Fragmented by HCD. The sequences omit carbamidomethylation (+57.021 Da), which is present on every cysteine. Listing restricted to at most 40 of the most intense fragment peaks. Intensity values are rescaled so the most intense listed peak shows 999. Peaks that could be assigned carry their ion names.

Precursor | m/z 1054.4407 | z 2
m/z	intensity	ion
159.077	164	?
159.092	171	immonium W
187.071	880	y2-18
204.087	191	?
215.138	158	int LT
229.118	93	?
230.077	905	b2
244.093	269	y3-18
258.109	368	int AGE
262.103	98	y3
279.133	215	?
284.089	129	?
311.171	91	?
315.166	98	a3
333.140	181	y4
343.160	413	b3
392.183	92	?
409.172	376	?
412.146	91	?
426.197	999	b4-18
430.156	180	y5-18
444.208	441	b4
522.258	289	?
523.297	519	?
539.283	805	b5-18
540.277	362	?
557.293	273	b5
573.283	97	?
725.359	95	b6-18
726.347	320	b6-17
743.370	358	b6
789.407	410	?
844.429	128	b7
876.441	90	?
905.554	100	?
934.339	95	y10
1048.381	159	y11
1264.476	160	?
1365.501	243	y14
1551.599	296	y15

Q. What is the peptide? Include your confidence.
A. DNLTLWTSENQGDEGDAGEG (confidence 0.99)

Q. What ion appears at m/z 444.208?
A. m/z 444.208 corresponds to b4, i.e. the first 4 residues (DNLT), charge 1+.